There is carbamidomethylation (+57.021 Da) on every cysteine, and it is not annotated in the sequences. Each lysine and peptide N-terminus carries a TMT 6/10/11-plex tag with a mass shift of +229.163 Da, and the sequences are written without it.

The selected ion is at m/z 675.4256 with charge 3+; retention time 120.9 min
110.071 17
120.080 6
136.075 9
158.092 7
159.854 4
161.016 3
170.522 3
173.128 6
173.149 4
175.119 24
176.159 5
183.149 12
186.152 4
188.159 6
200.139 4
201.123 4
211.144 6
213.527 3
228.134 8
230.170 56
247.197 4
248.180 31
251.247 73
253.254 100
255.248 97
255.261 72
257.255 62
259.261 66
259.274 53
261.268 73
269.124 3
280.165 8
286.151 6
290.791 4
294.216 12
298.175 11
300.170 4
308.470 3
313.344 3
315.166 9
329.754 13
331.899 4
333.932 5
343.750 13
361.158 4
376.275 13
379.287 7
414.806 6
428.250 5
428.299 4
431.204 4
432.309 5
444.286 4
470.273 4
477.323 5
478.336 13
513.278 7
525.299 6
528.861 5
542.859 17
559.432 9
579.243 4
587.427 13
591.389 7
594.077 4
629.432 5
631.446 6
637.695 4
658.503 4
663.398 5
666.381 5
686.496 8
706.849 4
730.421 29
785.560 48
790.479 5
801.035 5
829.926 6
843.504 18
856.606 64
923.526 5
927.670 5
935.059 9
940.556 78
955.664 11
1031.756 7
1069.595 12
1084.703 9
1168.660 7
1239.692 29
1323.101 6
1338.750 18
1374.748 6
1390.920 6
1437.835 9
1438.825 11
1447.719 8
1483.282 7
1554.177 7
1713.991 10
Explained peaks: 175.12 is y1 +R; 730.42 is y6; 843.50 is y7 +L; 940.56 is y8 +P; 1069.60 is y9 +E; 1168.66 is y10 +V; 1239.69 is y11 +A; 1338.75 is y12 +V; 1437.84 is y13 +V; 587.43 is b1 +K; 294.22 is b1^2; 686.50 is b2 +V; 343.75 is b2^2; 785.56 is b3 +V; 856.61 is b4 +A; 955.66 is b5 +V; 478.34 is b5^2; 1084.70 is b6 +E; 542.86 is b6^2; 591.39 is b7^2 +P; 158.09 is y1-17; 286.15 is y2-17; 513.28 is y4-17; 923.53 is y8-17; 559.43 is a1; 658.50 is a2; 927.67 is a5; 280.17 is internal PLS-18; 298.18 is internal PLS; 315.17 is internal SIN; 428.25 is internal LSIN; 525.30 is internal PLSIN; 230.17 is whole tag
Ranked matches:
- KVVAVEPLSINLQR (almost certain)
Mods: only the fixed ones | Monoisotopic mass: 2023.2559 Da | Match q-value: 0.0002 | Protein match: Methyltransferase FkbM domain-containing protein (MGAL_10B079460, A0A8B6DT32) | Organism: Mytilus galloprovincialis | Neutral mass: 2023.255 Da

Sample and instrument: Sample origin: Mytilus galloprovincialis. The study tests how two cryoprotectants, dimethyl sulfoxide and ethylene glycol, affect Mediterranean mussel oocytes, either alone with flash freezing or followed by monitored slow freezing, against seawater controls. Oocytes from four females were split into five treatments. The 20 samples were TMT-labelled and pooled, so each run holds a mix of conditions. The sample: material: oocytes; multiplexed conditions: seawater control, DMSO 1.5 M, ethylene glycol 1.5 M, each cryoprotectant with flash freezing or monitored slow freezing; fraction: 7. Protein digestion was performed with trypsin. Instrument used: LTQ Orbitrap Elite.